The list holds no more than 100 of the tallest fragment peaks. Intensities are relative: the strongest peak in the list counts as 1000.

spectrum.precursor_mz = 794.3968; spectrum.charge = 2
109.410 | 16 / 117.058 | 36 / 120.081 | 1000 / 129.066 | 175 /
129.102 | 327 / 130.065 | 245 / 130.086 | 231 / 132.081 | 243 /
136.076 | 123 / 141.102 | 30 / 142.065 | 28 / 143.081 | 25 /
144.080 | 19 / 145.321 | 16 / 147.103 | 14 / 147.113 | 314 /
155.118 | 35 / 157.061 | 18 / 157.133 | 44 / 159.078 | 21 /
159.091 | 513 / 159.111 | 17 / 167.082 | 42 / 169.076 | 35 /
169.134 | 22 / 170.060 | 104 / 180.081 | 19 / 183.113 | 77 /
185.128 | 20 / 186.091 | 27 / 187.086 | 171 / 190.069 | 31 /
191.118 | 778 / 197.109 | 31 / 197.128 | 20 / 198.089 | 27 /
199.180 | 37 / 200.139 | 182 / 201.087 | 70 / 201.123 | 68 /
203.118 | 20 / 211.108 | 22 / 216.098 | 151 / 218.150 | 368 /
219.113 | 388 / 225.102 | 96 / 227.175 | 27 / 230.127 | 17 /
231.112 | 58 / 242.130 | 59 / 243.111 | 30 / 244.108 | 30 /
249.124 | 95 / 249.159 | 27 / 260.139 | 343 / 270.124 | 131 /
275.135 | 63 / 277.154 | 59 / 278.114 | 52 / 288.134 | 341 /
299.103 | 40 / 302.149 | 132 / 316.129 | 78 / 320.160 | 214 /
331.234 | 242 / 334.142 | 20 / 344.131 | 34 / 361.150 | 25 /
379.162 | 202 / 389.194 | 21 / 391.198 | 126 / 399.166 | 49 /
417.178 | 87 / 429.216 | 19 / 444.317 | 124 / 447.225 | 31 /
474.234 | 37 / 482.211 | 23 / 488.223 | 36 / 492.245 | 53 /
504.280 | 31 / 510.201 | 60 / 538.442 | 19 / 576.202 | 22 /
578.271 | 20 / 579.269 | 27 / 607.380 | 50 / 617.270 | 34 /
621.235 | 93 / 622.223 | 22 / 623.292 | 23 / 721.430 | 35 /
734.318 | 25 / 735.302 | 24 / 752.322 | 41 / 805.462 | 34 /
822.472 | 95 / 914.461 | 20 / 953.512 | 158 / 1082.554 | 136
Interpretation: AFTWEMTNYLIAK - 0.50; or AFTWEMTNYLLAK - 0.50
The I/L forms fit the peaks equally well.
Observed mass: 1586.779 Da
Marked peaks (top candidate): 120.081 is imm F; 129.102 is y1-H2O; 130.086 is y1-NH3; 136.076 is imm Y; 147.113 is y1; 157.133 is int. IA-CO; 159.091 is imm W; 185.128 is int. IA; 191.118 is a2; 198.089 is int. TN-H2O; 199.180 is int. LI-CO; 200.139 is y2-H2O; 201.123 is y2-NH3; 216.098 is int. TN; 218.150 is y2; 219.113 is b2; 227.175 is int. LI; 231.112 is int. FT-H2O; 249.124 is int. FT; 249.159 is int. YL-CO; 260.139 is int. TW-CO; 270.124 is int. TW-H2O; 277.154 is int. YL; 278.114 is int. NY; 288.134 is int. TW; 302.149 is b3-H2O; 316.129 is int. WE; 320.160 is b3; 331.234 is y3; 361.150 is int. TNY-H2O; 379.162 is int. TNY; 391.198 is int. NYL; 399.166 is int. TWE-H2O; 417.178 is int. TWE; 444.317 is y4; 488.223 is b4-H2O; 492.245 is int. TNYL; 504.280 is int. NYLI; 510.201 is int. MTNY; 607.380 is y5; 617.270 is b5-H2O; 721.430 is y6; 822.472 is y7; 953.512 is y8; 1082.554 is y9

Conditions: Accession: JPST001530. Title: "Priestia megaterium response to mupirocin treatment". The sample was obtained from Priestia megaterium NBRC 15308 = ATCC 14581. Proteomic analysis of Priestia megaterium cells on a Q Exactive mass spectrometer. Sample conditions: strain: NBRC 15308 (ATCC 14581). Digestion enzyme: trypsin. The mass spectrometer was Q Exactive.